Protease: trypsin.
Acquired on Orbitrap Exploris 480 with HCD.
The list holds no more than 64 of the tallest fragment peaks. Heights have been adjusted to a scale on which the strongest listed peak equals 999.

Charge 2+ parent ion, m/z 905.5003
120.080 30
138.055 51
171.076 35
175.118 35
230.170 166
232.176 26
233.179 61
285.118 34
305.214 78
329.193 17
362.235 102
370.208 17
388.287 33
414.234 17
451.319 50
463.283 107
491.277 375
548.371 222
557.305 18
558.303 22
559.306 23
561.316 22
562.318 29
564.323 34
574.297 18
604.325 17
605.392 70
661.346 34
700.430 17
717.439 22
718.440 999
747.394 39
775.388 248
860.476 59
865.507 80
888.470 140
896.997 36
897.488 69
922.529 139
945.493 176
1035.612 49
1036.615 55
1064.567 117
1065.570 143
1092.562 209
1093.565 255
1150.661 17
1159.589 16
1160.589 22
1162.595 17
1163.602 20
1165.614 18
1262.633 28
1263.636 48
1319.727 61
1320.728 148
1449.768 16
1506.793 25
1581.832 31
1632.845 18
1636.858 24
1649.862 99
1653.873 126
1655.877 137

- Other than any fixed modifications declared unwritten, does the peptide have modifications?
  Yes; a TMTpro tag on the N-terminus, oxidation on P3, oxidation on P9 and a TMTpro tag on K12.

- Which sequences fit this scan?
  (tmtpro)-GEP(ox)GNIGFP(ox)GPK(tmtpro)
Confidence in the match: fairly high
Also possible: none

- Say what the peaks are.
  120.080 is F immonium | 171.076 is int P(ox)G | 285.118 is int P(ox)GN | 305.214 is cleaved tag | 362.235 is b1+ | 451.319 is y1+ | 463.283 is a2+ | 491.277 is b2+ | 548.371 is y2+ | 604.325 is b3+ | 605.392 is y3+ | 661.346 is b4+ | 700.430 is y4-H2O+ | 718.440 is y4+ | 747.394 is a5+ | 775.388 is b5+ | 860.476 is a6+ | 865.507 is y5+ | 888.470 is b6+ | 922.529 is y6+ | 945.493 is b7+ | 1035.612 is y7+ | 1036.615 is y7+ M+1 | 1064.567 is a8+ | 1065.570 is a8+ M+1 | 1092.562 is b8+ | 1093.565 is b8+ M+1 | 1262.633 is b10+ | 1319.727 is y10+